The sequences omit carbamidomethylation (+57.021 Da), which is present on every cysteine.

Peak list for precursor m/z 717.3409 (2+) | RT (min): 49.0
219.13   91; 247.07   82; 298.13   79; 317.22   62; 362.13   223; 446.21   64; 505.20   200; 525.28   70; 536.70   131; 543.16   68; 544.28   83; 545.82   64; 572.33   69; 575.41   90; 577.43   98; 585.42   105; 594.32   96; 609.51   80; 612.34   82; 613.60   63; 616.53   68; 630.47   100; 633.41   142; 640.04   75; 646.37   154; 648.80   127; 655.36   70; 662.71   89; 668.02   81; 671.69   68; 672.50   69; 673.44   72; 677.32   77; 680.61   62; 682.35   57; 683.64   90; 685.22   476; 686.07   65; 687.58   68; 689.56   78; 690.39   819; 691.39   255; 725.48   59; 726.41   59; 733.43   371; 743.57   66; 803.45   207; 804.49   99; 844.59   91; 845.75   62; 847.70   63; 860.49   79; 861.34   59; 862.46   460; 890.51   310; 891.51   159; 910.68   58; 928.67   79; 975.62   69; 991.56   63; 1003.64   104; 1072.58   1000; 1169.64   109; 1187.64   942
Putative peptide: M[Oxidation]VS[Formyl]PIESAEDLAK 0.90
Modified residues: oxidation on M1 and formylation on S3
Chemical formula: C60H100N14O24S
Calculated mass: 1432.6756 Da
Precursor error: -5.8 ppm
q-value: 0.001
Precursor neutral mass: 1432.667 Da
Stretches of unproven order: M1-V2, D10-K13
Fragment ions: 219.13 a2, 247.07 b2, 362.13 b3, 446.21 y4, 544.28 a5, 572.33 b5, 575.41 y5, 585.42 y11-H2O^2, 594.32 y11^2, 646.37 y6, 673.44 a6, 733.43 y7, 862.46 y8, 975.62 y9, 1072.58 y10, 1169.64 y11-H2O, 1187.64 y11

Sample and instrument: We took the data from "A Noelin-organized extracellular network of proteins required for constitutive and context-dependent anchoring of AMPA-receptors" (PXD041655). The study's record names Mus musculus and Rattus norvegicus. Conditions of this sample: method: Orbitrap Elite, nanoLC-MS/MS, CID top-10, positive; genotype: wild type; treatment: affinity purification with anti-GluA1-4 antibody mix. Proteins were digested with trypsin. These are CID spectra. Fragments were measured at unit resolution, so match them within 0.5 m/z.